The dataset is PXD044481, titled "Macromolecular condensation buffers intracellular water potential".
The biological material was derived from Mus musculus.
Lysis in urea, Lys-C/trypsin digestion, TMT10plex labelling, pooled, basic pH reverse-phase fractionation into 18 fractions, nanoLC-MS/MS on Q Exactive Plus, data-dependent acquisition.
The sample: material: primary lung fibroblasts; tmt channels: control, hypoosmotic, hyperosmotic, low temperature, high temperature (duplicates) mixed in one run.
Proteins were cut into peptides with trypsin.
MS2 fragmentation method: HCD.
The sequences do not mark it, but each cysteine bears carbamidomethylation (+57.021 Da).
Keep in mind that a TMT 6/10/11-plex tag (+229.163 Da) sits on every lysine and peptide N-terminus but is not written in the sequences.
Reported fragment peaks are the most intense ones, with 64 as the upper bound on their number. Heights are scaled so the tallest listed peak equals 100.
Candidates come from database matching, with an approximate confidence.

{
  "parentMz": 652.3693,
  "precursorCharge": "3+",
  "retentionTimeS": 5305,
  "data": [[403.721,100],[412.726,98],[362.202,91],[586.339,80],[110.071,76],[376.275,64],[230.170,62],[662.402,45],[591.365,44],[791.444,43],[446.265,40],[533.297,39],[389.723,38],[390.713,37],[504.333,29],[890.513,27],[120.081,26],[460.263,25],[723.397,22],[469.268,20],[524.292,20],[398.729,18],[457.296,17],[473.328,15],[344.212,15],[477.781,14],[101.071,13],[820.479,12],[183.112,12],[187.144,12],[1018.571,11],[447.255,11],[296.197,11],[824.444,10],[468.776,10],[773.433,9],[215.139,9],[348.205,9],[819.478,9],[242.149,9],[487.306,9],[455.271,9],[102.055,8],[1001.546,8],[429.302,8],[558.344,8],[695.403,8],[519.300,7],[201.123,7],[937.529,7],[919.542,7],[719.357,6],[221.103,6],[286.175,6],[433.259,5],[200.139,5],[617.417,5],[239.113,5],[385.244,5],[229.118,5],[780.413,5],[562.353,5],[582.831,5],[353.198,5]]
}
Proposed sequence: NIEHTLQVEASQK
Estimated probability: 99%
Alternatives: n/a
Molecular formula: C79[13C]8H145N21[15N]2O27 | Mass error: -1.5 ppm | Cleavages seen: 12 of 12 | Source protein: Serine hydrolase-like protein (Serhl, Q9EPB5) | Residues: 147-159 | Species: Mus musculus | Precursor neutral mass: 1954.086 Da
Peak annotations: 101.07: imm(Q), 102.06: imm(E), 110.07: imm(H), 187.14: TL-CO internal, 201.12: VE-CO internal, 215.14: TL internal, 221.10: HT-H2O internal, 229.12: VE internal, 230.17: tag ion, 239.11: HT internal, 242.15: LQ internal, 344.21: b1, 353.20: b4-H2O 2+, 362.20: b4 2+, 376.28: y1, 403.72: b5-H2O 2+, 412.73: b5 2+, 429.30: a2, 457.30: b2, 460.26: b6-H2O 2+, 469.27: b6 2+, 487.31: y2-NH3, 504.33: y2, 524.29: b7-H2O 2+, 533.30: b7 2+, 558.34: a3, 582.83: b8 2+, 586.34: b3, 591.37: y3, 662.40: y4, 695.40: a4, 723.40: b4, 773.43: y5-H2O, 791.44: y5, 824.44: b5, 890.51: y6, 937.53: b6, 1001.55: y7-NH3, 1018.57: y7